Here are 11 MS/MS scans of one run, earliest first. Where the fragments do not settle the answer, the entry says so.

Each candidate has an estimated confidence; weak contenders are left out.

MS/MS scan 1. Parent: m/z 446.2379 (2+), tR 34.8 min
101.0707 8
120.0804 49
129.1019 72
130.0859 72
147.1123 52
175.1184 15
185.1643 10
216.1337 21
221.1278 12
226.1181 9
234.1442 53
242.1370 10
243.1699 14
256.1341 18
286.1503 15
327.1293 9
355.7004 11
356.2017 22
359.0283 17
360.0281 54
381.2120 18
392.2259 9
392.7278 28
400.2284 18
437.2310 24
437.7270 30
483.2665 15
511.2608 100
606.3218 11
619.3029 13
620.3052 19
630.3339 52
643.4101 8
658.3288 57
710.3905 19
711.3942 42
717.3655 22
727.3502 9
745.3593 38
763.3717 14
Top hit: not identified

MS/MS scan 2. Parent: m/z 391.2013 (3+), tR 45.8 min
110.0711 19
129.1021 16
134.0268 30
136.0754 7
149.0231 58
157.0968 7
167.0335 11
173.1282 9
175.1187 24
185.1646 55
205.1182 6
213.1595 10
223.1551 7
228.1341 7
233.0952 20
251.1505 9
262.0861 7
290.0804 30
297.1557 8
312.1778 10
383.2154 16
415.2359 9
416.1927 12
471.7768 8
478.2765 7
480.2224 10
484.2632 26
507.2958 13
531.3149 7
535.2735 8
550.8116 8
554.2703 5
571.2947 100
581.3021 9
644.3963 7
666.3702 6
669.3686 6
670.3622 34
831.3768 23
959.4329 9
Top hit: IVGAC[+58.0055]VSTAHR
Confidence in the match: strong, 90%
Ion assignments:
110.0711 19 imm H
129.1021 16 int VG-28
134.0268 30 ?
136.0754 7 ?
149.0231 58 ?
157.0968 7 int VG
167.0335 11 ?
173.1282 9 ?
175.1187 24 y1
185.1646 55 a2
205.1182 6 ?
213.1595 10 b2
223.1551 7 ?
228.1341 7 int VGA
233.0952 20 ?
251.1505 9 ?
262.0861 7 ?
290.0804 30 int GAC[+58.0055]
297.1557 8 ?
312.1778 10 y2
383.2154 16 y3
415.2359 9 ?
416.1927 12 y7(2+)
471.7768 8 ?
478.2765 7 ?
480.2224 10 y9(2+)
484.2632 26 y4
507.2958 13 ?
531.3149 7 ?
535.2735 8 ?
550.8116 8 ?
554.2703 5 y5-17
571.2947 100 y5
581.3021 9 ?
644.3963 7 ?
666.3702 6 ?
669.3686 6 ?
670.3622 34 y6
831.3768 23 y7
959.4329 9 y9

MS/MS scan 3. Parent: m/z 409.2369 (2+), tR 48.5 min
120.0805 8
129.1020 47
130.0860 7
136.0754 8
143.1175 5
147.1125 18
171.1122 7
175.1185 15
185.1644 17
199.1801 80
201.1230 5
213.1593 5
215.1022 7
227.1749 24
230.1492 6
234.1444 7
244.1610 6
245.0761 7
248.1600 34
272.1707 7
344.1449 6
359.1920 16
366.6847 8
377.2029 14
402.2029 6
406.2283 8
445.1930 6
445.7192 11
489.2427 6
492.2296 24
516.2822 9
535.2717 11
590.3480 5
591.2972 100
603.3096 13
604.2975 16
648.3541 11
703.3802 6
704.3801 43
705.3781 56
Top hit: LIDEVTK
Confidence in the match: weak, 50%
Also possible: LIDVETK - very weak, 5%
Ion assignments under the best match:
120.0805 8 ?
129.1020 47 y1-18
130.0860 7 y1-17
136.0754 8 ?
143.1175 5 ?
147.1125 18 y1
171.1122 7 ?
175.1185 15 ?
185.1644 17 ?
199.1801 80 a2
201.1230 5 int VT
213.1593 5 ?
215.1022 7 ?
227.1749 24 b2
230.1492 6 y2-18
234.1444 7 ?
244.1610 6 ?
245.0761 7 int DE
248.1600 34 y2
272.1707 7 ?
344.1449 6 int DEV
359.1920 16 ?
366.6847 8 ?
377.2029 14 ?
402.2029 6 ?
406.2283 8 ?
445.1930 6 int DEVT
445.7192 11 ?
489.2427 6 ?
492.2296 24 ?
516.2822 9 ?
535.2717 11 ?
590.3480 5 ?
591.2972 100 y5
603.3096 13 ?
604.2975 16 ?
648.3541 11 ?
703.3802 6 ?
704.3801 43 y6
705.3781 56 ?

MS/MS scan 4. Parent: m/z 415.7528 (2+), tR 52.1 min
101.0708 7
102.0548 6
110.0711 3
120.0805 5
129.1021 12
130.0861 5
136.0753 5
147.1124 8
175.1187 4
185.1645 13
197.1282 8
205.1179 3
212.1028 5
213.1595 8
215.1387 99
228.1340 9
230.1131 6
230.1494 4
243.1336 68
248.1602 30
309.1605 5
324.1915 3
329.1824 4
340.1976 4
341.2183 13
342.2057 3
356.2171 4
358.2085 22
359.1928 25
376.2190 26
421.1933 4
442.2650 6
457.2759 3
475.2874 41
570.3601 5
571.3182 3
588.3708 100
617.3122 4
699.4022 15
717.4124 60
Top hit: IEIVQTK
Confidence in the match: very strong, 98%
Ion assignments:
101.0708 7 imm Q
102.0548 6 imm E
110.0711 3 ?
120.0805 5 ?
129.1021 12 y1-18
130.0861 5 y1-17
136.0753 5 ?
147.1124 8 y1
175.1187 4 ?
185.1645 13 int IV-28
197.1282 8 ?
205.1179 3 ?
212.1028 5 int QT-18
213.1595 8 int IV
215.1387 99 a2
228.1340 9 int VQ
230.1131 6 int QT
230.1494 4 y2-18
243.1336 68 b2
248.1602 30 y2
309.1605 5 ?
324.1915 3 ?
329.1824 4 int VQT
340.1976 4 ?
341.2183 13 int IVQ
342.2057 3 ?
356.2171 4 b3
358.2085 22 y3-18
359.1928 25 y3-17
376.2190 26 y3
421.1933 4 ?
442.2650 6 int IVQT
457.2759 3 y4-18
475.2874 41 y4
570.3601 5 y5-18
571.3182 3 ?
588.3708 100 y5
617.3122 4 ?
699.4022 15 y6-18
717.4124 60 y6

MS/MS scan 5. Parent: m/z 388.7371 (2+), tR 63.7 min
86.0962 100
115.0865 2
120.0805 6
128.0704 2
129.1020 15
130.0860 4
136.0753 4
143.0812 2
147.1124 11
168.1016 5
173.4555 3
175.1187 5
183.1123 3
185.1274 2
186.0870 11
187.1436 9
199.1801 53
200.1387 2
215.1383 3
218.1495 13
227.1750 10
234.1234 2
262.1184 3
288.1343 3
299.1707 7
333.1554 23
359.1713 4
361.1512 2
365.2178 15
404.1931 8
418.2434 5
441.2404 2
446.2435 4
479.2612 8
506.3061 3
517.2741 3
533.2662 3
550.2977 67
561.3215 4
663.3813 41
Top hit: ILNAAFK
Confidence in the match: weak, 50%
Also possible: ILNAFAK - very weak, 10%
Ion assignments under the best match:
86.0962 100 imm L/I
115.0865 2 int AA-28
120.0805 6 imm F
128.0704 2 ?
129.1020 15 y1-18
130.0860 4 y1-17
136.0753 4 ?
143.0812 2 int AA
147.1124 11 y1
168.1016 5 ?
173.4555 3 ?
175.1187 5 ?
183.1123 3 ?
185.1274 2 ?
186.0870 11 int NA
187.1436 9 ?
199.1801 53 a2
200.1387 2 ?
215.1383 3 ?
218.1495 13 ?
227.1750 10 b2
234.1234 2 ?
262.1184 3 ?
288.1343 3 ?
299.1707 7 int LNA
333.1554 23 ?
359.1713 4 ?
361.1512 2 ?
365.2178 15 y3
404.1931 8 int NAAF
418.2434 5 y4-18
441.2404 2 ?
446.2435 4 ?
479.2612 8 ?
506.3061 3 ?
517.2741 3 ?
533.2662 3 y5-17
550.2977 67 y5
561.3215 4 ?
663.3813 41 y6

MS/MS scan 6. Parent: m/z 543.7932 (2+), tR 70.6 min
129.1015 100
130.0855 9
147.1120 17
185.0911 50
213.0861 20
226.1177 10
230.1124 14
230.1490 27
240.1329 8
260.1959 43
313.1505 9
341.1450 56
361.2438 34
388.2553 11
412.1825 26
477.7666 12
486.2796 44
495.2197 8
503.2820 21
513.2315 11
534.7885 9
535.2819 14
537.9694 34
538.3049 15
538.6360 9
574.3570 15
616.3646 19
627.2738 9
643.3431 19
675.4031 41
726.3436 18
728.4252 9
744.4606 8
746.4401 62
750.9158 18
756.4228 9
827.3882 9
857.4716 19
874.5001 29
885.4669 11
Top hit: EGGQVLDQLK
Confidence in the match: strong, 90%
Ion assignments:
129.1015 100 y1-18
130.0855 9 y1-17
147.1120 17 y1
185.0911 50 ?
213.0861 20 ?
226.1177 10 ?
230.1124 14 ?
230.1490 27 ?
240.1329 8 ?
260.1959 43 y2
313.1505 9 ?
341.1450 56 ?
361.2438 34 ?
388.2553 11 y3
412.1825 26 ?
477.7666 12 ?
486.2796 44 ?
495.2197 8 ?
503.2820 21 y4
513.2315 11 ?
534.7885 9 precursor-18(2+)
535.2819 14 precursor-17(2+)
537.9694 34 ?
538.3049 15 ?
538.6360 9 ?
574.3570 15 ?
616.3646 19 y5
627.2738 9 ?
643.3431 19 ?
675.4031 41 ?
726.3436 18 ?
728.4252 9 ?
744.4606 8 ?
746.4401 62 ?
750.9158 18 ?
756.4228 9 ?
827.3882 9 b8
857.4716 19 ?
874.5001 29 ?
885.4669 11 ?

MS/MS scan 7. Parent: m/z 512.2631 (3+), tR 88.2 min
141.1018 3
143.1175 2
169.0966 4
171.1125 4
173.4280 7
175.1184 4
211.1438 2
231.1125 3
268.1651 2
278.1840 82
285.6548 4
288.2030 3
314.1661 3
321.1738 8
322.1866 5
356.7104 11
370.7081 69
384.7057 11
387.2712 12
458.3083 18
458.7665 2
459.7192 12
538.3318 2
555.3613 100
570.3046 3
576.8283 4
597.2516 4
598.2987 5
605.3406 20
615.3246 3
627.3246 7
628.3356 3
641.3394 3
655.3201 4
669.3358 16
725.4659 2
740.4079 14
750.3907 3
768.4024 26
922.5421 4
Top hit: none found

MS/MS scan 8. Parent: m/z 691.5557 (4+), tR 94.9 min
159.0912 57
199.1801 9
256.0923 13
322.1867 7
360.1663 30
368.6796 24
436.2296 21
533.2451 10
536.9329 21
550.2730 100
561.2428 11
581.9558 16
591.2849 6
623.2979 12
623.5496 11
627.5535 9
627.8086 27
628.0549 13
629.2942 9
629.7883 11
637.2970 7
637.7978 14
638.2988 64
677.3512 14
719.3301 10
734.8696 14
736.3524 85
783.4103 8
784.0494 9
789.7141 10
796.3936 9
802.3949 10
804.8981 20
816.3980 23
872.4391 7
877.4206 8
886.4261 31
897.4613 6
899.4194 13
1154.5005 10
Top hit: none found

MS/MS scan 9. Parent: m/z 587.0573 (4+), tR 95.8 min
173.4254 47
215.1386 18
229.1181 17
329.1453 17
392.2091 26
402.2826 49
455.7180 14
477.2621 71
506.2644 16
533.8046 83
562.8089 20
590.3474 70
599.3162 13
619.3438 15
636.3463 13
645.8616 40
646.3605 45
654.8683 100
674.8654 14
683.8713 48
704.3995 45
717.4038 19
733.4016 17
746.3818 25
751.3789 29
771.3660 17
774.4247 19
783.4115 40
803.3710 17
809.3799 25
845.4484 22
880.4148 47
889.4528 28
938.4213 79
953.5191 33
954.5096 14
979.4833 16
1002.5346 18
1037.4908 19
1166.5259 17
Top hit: no confident match

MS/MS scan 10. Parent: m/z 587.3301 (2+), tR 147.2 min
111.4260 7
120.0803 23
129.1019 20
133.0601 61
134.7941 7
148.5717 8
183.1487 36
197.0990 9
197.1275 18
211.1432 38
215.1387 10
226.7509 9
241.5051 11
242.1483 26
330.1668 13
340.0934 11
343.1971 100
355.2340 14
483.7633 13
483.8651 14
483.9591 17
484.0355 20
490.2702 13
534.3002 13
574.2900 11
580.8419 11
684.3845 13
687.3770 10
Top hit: AAVLSELFPIN
Confidence in the match: strong, 85%
Ion assignments:
111.4260 7 ?
120.0803 23 imm F
129.1019 20 ?
133.0601 61 y1
134.7941 7 ?
148.5717 8 ?
183.1487 36 int PI-28
197.0990 9 ?
197.1275 18 ?
211.1432 38 int PI
215.1387 10 ?
226.7509 9 ?
241.5051 11 ?
242.1483 26 b3
330.1668 13 int LSE
340.0934 11 ?
343.1971 100 y3
355.2340 14 b4
483.7633 13 ?
483.8651 14 ?
483.9591 17 ?
484.0355 20 ?
490.2702 13 y4
534.3002 13 ?
574.2900 11 ?
580.8419 11 ?
684.3845 13 b7
687.3770 10 ?

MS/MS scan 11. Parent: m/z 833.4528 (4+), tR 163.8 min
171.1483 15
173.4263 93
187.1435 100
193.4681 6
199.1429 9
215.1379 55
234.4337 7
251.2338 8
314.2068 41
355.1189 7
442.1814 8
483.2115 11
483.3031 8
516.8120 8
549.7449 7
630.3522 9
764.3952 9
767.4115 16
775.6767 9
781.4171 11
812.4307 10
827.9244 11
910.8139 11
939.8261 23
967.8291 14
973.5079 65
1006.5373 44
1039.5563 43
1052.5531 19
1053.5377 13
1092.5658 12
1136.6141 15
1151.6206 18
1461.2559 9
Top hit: TIVVTSDETLEALREPALQIVDAVHNVLER
Confidence in the match: strong, 90%
Ion assignments:
171.1483 15 int VV-28
173.4263 93 ?
187.1435 100 a2
193.4681 6 ?
199.1429 9 int VV
215.1379 55 b2
234.4337 7 ?
251.2338 8 ?
314.2068 41 b3
355.1189 7 ?
442.1814 8 ?
483.2115 11 ?
483.3031 8 ?
516.8120 8 ?
549.7449 7 ?
630.3522 9 y5
764.3952 9 ?
767.4115 16 y6
775.6767 9 ?
781.4171 11 ?
812.4307 10 ?
827.9244 11 ?
910.8139 11 y24(3+)
939.8261 23 y25(3+)
967.8291 14 ?
973.5079 65 y26(3+)
1006.5373 44 y27(3+)
1039.5563 43 y28(3+)
1052.5531 19 y9
1053.5377 13 ?
1092.5658 12 ?
1136.6141 15 y20(2+)
1151.6206 18 y10
1461.2559 9 ?

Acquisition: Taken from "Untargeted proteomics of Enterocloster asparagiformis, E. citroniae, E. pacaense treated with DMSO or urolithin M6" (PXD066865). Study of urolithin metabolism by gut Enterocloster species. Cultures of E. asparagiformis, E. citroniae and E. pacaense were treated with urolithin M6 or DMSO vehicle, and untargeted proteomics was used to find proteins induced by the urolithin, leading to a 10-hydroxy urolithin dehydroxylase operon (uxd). Conditions of this sample: material: cell lysate; treatment: vehicle (DMSO); time: 4 h. The proteins were cleaved with trypsin. Data were collected on Orbitrap Fusion.